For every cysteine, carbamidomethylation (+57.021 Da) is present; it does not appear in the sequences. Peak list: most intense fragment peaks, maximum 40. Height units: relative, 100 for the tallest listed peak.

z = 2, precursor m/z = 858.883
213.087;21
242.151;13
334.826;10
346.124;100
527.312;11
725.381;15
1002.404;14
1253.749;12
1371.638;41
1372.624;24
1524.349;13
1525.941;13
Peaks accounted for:
mz,ion
346.124,y3
242.151,b2
725.381,b6
1371.638,b12
213.087,internal PD
Putative peptide: LQKPEEPDFSAEPDD
Conf.: tentative

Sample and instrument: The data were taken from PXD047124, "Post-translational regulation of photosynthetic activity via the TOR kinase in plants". Sample source (organism): Nicotiana benthamiana. The sample: material: leaf; treatment: biotin labelling; extract: streptavidin enrichment of biotinylated proteins. Proteins were proteolysed with trypsin. MS2 spectra: HCD, acquired on Q Exactive.